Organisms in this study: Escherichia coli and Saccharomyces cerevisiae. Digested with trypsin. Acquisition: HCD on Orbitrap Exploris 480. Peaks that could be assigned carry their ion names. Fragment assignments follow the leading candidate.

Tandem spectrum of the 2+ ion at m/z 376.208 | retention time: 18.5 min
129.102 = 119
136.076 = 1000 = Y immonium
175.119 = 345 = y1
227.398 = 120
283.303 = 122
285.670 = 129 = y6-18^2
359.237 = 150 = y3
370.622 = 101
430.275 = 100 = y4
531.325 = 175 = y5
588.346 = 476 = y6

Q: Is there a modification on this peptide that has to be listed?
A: Negative.

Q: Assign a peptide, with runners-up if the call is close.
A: YGTAALR
Estimated confidence: almost certain

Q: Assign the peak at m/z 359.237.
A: m/z 359.237 represents y3, namely the last 3 residues (ALR), charge 1+.

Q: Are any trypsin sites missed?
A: No, none.

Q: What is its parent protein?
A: Ribosomal protein bS6--L-glutamate ligase (rimK, P0C0U5, Escherichia coli), residues 72 to 78.